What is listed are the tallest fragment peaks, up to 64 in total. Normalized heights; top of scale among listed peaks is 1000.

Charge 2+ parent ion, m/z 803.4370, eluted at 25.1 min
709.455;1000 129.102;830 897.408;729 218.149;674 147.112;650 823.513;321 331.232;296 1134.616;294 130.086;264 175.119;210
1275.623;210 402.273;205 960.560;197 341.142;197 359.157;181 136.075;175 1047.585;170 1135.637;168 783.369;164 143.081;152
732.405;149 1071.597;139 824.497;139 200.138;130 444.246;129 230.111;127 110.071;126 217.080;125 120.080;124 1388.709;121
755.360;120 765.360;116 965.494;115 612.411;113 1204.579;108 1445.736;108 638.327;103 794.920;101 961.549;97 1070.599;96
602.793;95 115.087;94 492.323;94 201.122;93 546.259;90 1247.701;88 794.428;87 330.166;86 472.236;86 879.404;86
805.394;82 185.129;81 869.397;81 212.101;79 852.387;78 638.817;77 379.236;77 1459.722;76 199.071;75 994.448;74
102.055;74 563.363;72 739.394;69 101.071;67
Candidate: AASELSSHNPPLALAK
Conf.: very strong, 99%
PTMs: none
Matched intensity: 82%
Bonds covered: 14 of 15
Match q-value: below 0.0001
Measured neutral mass: 1604.859 Da
Fragment matches:
| m/z | ion |
|---|---|
| 147.112 | y1 +K |
| 218.149 | y2 +A |
| 331.232 | y3 +L |
| 402.273 | y4 +A |
| 612.411 | y6 +PL |
| 709.455 | y7 +P |
| 823.513 | y8 +N |
| 960.560 | y9 +H |
| 1047.585 | y10 +S |
| 1134.616 | y11 +S |
| 1247.701 | y12 +L |
| 732.405 | y14++ +SE |
| 143.081 | b2 +AA |
| 230.111 | b3 +S |
| 359.157 | b4 +E |
| 472.236 | b5 +L |
| 783.369 | b8 +SSH |
| 897.408 | b9 +N |
| 994.448 | b10 +P |
| 546.259 | b11++ +P |
| 1204.579 | b12 +L |
| 602.793 | b12++ |
| 1275.623 | b13 +A |
| 638.327 | b13++ |
| 1388.709 | b14 +L |
| 1459.722 | b15 +A |
| 129.102 | y1-H2O |
| 130.086 | y1-NH3 |
| 200.138 | y2-H2O |
| 201.122 | y2-NH3 |
| 212.101 | b3-H2O |
| 341.142 | b4-H2O |
| 765.360 | b8-H2O |
| 879.404 | b9-H2O |
| 115.087 | a2 |
| 444.246 | a5 |
| 755.360 | a8 |
| 794.428 | parent-H2O++ |
| 794.920 | parent-NH3++ |
| 185.129 | int(LA) |
| 199.071 | int(SE-H2O) |
| 217.080 | int(SE) |
| 330.166 | int(SEL) |
| 102.055 | immonium E |
| 110.071 | immonium H |

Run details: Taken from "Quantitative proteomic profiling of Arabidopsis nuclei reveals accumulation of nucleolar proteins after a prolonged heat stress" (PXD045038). Derived from Arabidopsis thaliana. Sample conditions: strain: Col-0; material: seedling nuclei; time: 15-day-old seedlings; medium: MS medium with 1% sucrose; extract: nuclear protein extract. Digestion enzyme: trypsin. The mass spectrometer was Q Exactive Plus.